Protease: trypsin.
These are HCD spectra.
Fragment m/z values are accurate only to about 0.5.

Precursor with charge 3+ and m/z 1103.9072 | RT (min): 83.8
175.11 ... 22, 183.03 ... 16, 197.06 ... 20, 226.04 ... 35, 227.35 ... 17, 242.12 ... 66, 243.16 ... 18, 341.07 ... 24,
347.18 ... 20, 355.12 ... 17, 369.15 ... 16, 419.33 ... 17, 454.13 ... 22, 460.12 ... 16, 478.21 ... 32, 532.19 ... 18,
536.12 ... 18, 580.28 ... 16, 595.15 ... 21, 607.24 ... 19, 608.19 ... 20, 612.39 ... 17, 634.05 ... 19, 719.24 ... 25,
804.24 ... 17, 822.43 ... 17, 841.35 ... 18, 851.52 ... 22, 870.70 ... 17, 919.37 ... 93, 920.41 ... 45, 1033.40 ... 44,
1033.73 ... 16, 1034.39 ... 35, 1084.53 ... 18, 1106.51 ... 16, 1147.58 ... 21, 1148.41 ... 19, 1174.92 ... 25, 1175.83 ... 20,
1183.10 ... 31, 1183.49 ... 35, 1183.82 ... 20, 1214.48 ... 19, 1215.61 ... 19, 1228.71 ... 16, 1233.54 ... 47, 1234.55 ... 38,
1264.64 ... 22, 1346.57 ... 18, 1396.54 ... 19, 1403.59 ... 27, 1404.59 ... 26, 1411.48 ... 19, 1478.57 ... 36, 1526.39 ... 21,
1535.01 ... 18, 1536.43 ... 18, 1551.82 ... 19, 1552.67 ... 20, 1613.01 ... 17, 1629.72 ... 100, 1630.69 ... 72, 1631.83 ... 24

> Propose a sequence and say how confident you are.
1) IQLGFC(cam)IIHAENGVKPEGLSLNPSQFLGDR | 99%

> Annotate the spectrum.
- 175.11: y1
- 347.18: y3
- 460.12: y4
- 607.24: y5
- 822.43: y7
- 919.37: y8
- 1033.40: y9
- 1233.54: y11
- 1346.57: y12
- 1403.59: y13
- 1629.72: y15
- 1183.49: y22^2
- 1478.57: y27^2
- 1535.01: y28^2
- 242.12: b2
- 355.12: b3
- 719.24: b6
- 1396.54: b12
- 1552.67: b14
- 841.35: b15^2
- 1215.61: y11-H2O
- 1264.64: b11-H2O
- 920.41: y8 iso1
- 1234.55: y11 iso1
- 1404.59: y13 iso1
- 1630.69: y15 iso1